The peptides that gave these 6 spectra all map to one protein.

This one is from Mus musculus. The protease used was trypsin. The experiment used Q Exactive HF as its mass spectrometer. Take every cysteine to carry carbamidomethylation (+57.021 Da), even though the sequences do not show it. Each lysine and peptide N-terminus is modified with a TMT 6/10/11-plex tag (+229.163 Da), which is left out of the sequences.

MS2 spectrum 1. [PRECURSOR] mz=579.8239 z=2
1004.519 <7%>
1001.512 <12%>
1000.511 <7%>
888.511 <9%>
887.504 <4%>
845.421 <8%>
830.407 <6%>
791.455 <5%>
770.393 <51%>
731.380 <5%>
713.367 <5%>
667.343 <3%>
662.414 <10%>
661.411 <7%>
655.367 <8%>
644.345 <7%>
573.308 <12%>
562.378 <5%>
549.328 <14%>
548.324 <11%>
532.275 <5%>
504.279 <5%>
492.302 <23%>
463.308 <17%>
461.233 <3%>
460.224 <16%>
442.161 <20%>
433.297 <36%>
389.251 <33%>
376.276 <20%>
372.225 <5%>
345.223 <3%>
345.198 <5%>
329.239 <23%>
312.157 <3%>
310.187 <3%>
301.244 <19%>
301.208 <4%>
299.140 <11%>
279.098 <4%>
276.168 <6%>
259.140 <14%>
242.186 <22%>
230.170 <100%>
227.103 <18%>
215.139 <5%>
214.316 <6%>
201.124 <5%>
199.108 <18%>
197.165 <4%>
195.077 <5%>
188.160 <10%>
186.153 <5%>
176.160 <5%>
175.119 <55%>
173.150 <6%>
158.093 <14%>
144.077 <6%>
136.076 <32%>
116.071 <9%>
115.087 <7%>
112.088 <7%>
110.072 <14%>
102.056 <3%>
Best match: VYYDLTR, very strong
Labelled peaks:
- R-NH3 immonium, 112.088
- Y immonium, 136.076
- y1-NH3, 158.093
- y1, 175.119
- cleaved tag, 230.170
- y2-NH3, 259.140
- y2, 276.168
- a1, 301.244
- b1, 329.239
- y3-NH3, 372.225
- y3, 389.251
- int. YYD, 442.161
- b2, 492.302
- y4, 504.279
- b3, 655.367
- y5, 667.343
- b4, 770.393
- y6, 830.407

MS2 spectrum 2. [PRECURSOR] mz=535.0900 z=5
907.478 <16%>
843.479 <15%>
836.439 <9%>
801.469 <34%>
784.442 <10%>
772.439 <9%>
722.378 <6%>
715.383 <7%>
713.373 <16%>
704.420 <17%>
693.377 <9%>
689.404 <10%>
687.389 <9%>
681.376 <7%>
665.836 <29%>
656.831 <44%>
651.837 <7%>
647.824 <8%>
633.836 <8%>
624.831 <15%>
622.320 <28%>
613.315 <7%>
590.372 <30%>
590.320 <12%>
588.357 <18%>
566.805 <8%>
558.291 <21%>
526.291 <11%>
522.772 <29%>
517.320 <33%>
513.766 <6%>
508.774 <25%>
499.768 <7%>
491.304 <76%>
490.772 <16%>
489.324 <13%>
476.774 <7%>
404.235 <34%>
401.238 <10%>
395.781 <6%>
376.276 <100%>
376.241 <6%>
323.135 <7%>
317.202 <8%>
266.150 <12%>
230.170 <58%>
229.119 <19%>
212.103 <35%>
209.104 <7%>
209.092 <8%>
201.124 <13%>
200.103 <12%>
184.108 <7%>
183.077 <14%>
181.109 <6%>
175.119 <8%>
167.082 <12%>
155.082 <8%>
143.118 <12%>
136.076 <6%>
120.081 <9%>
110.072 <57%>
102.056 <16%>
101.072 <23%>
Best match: SSLATM(ox)AHAQSLVEAQPNVDK, very strong
Labelled peaks:
- Q immonium, 101.072
- E immonium, 102.056
- H immonium, 110.072
- int. AH-CO, 181.109
- int. PN-CO, 184.108
- int. AQ, 200.103
- int. SL, 201.124
- int. AH, 209.104
- int. PN, 212.103
- int. VE, 229.119
- cleaved tag, 230.170
- b1, 317.202
- a2, 376.241
- y1, 376.276
- y5^2+, 401.238
- b2, 404.235
- a3, 489.324
- y2, 491.304
- b8-H2O^2+, 513.766
- b3, 517.320
- b8^2+, 522.772
- b9^2+, 558.291
- b4, 588.357
- y3, 590.372
- b10-H2O^2+, 613.315
- b10^2+, 622.320
- b11-H2O^2+, 656.831
- b11^2+, 665.836
- y4-NH3, 687.389
- b5, 689.404
- y4, 704.420
- b12-H2O^2+, 713.373
- b12^2+, 722.378
- b6-CH4SO, 772.439
- y5-NH3, 784.442
- y5, 801.469
- b6, 836.439
- b7-CH4SO, 843.479
- b7, 907.478

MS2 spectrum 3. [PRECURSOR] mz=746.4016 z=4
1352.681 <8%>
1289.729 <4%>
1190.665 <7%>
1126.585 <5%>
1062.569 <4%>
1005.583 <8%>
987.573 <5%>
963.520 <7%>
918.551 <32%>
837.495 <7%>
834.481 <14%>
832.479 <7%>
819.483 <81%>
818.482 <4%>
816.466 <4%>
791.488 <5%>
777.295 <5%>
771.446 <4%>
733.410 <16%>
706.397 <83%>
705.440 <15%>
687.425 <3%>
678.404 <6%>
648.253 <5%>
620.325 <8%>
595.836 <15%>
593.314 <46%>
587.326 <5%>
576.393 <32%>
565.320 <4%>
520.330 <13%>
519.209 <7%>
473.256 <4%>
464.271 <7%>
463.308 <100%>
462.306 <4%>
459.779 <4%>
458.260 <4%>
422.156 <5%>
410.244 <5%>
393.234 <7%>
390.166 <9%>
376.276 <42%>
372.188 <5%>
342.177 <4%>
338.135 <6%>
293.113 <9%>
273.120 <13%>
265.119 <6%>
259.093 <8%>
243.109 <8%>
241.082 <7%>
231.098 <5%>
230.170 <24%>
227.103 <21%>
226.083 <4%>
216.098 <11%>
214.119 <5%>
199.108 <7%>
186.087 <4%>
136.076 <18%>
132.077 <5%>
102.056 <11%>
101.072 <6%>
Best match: YAELLVSQGVVNQPEYEEEISK, very strong
Labelled peaks:
- Q immonium, 101.072
- E immonium, 102.056
- Y immonium, 136.076
- int. QG, 186.087
- int. PE-CO, 199.108
- int. VN, 214.119
- int. SQ, 216.098
- int. PE, 227.103
- cleaved tag, 230.170
- int. EE-CO, 231.098
- int. EE-H2O, 241.082
- int. NQ, 243.109
- int. EE, 259.093
- int. EY-CO, 265.119
- int. SQG, 273.120
- int. EY, 293.113
- int. VNQ, 342.177
- int. VSQG, 372.188
- y1, 376.276
- int. PEY, 390.166
- b1, 393.234
- int. EYE, 422.156
- y2, 463.308
- b2, 464.271
- y6-H2O^2+, 473.256
- int. PEYE, 519.209
- a3, 565.320
- y3, 576.393
- b3, 593.314
- int. PEYEE, 648.253
- a4, 678.404
- y4-H2O, 687.425
- y4, 705.440
- b4, 706.397
- int. PEYEEE, 777.295
- a5, 791.488
- y5-H2O, 816.466
- b5, 819.483
- y5, 834.481
- b6, 918.551
- y6, 963.520
- b7-H2O, 987.573
- b7, 1005.583
- y7, 1126.585
- b9, 1190.665
- b10, 1289.729
- y9, 1352.681

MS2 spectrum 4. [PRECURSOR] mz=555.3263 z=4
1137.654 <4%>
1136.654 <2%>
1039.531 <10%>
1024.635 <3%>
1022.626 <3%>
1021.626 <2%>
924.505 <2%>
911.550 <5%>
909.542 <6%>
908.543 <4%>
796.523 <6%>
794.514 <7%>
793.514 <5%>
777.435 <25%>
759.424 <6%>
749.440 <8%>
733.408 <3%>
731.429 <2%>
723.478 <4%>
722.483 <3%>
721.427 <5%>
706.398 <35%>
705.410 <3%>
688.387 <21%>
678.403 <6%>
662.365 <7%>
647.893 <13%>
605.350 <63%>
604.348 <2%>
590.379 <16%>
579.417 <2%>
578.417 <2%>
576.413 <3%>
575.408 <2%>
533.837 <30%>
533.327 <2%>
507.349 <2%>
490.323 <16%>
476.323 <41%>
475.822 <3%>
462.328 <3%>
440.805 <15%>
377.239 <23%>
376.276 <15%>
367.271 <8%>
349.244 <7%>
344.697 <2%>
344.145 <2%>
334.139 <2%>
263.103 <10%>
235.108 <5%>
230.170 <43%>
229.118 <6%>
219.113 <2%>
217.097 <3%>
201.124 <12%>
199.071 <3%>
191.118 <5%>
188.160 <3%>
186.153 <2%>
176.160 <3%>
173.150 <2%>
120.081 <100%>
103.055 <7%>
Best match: FLDTAFDLDAFKK, very strong
Labelled peaks:
- F immonium, 120.081
- int. AF-CO, 191.118
- int. LD-CO, 201.124
- int. AF, 219.113
- int. LD, 229.118
- cleaved tag, 230.170
- int. FD-CO, 235.108
- int. FD, 263.103
- int. AFD, 334.139
- int. DLD, 344.145
- a1, 349.244
- y2^2+, 367.271
- y1, 376.276
- b1, 377.239
- y3^2+, 440.805
- a2, 462.328
- y4^2+, 476.323
- b2, 490.323
- y5^2+, 533.837
- y6^2+, 590.379
- b3, 605.350
- y7^2+, 647.893
- a4, 678.403
- b4-H2O, 688.387
- b4, 706.398
- y8^2+, 721.427
- a5, 749.440
- b5-H2O, 759.424
- b5, 777.435
- b6, 924.505
- b7, 1039.531

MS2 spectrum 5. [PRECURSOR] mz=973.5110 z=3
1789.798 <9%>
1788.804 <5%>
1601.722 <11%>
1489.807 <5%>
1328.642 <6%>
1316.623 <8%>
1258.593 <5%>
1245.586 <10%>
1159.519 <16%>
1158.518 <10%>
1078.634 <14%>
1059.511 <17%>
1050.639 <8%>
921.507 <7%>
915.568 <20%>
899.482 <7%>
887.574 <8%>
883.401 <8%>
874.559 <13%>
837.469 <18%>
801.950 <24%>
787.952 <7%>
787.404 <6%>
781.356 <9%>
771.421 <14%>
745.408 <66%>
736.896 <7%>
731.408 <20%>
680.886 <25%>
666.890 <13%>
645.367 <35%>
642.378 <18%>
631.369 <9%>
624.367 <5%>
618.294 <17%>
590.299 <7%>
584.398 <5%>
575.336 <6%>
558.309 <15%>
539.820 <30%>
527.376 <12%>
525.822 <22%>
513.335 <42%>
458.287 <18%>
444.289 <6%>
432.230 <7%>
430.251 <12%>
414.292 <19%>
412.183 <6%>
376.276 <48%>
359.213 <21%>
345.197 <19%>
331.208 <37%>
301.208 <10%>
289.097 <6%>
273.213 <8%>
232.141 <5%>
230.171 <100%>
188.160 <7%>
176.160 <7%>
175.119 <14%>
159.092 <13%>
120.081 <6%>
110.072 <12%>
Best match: EAQKYPNAELAWCQEEHK, very strong
Labelled peaks:
- H immonium, 110.072
- W immonium, 159.092
- cleaved tag, 230.171
- int. CQ, 289.097
- b1, 359.213
- y1, 376.276
- int. PNAE, 412.183
- b2, 430.251
- b4^2+, 458.287
- y2, 513.335
- b5^2+, 539.820
- b3, 558.309
- y3-H2O, 624.367
- y3, 642.378
- b7^2+, 645.367
- b8^2+, 680.886
- b9-NH3^2+, 736.896
- b9^2+, 745.408
- y4, 771.421
- b10^2+, 801.950
- b11^2+, 837.469
- a4, 887.574
- y5, 899.482
- b4, 915.568
- b12-H2O^2+, 921.507
- a5, 1050.639
- y6, 1059.511
- b5, 1078.634
- y7, 1245.586
- y8, 1316.623
- b9, 1489.807
Likely also present: DSGEYTFEVQNDVGR, 2+, precursor 972.96. Ions: y1 175.119, y2 232.141, y3 331.208, b2 432.230, b4 618.294, b5 781.356, y7 787.404, b8 1158.518

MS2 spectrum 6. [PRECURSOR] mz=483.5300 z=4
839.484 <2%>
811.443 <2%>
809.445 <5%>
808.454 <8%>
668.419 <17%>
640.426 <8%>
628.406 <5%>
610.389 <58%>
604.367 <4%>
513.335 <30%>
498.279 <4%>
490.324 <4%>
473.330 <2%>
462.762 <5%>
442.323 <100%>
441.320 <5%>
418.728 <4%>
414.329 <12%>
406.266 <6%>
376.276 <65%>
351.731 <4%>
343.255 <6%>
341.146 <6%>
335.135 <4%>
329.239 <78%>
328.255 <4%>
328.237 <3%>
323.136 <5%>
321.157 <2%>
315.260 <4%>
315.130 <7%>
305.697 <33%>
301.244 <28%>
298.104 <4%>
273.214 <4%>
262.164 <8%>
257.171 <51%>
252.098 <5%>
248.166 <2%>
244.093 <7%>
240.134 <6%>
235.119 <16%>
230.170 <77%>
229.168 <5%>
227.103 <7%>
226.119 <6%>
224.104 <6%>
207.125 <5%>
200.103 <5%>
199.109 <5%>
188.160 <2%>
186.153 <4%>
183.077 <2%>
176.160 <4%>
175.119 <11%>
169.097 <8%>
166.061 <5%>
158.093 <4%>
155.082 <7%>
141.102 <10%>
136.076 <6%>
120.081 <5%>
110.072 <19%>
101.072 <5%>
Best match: VIPENGPAAQDPHK, strong
Labelled peaks:
- Q immonium, 101.072
- H immonium, 110.072
- int. PA-CO, 141.102
- int. GP, 155.082
- int. PA, 169.097
- int. PE-CO, 199.109
- int. AQ, 200.103
- int. PH-CO, 207.125
- int. GPA, 226.119
- int. PE, 227.103
- cleaved tag, 230.170
- int. PH, 235.119
- int. PAA, 240.134
- int. EN, 244.093
- y2^2+, 257.171
- a1, 301.244
- y3^2+, 305.697
- int. AQD, 315.130
- int. PEN-H2O, 323.136
- b1, 329.239
- int. PEN, 341.146
- y1, 376.276
- a2, 414.329
- y5-NH3^2+, 418.728
- b2, 442.323
- y6^2+, 462.762
- y7^2+, 498.279
- y2, 513.335
- y3, 610.389
- a4, 640.426
- b4, 668.419
- b6, 839.484

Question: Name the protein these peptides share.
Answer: 2-oxoglutarate dehydrogenase complex component E1 (Ogdh, Q60597).

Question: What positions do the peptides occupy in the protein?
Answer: SSLATMAHAQSLVEAQPNVDK (102-122), YAELLVSQGVVNQPEYEEEISK (540-561), VIPENGPAAQDPHK (884-897), VYYDLTR (908-914), EAQKYPNAELAWCQEEHK (944-961), FLDTAFDLDAFKK (1009-1021).

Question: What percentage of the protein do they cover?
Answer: The coverage comes to 95 of 1023 residues, or 9%.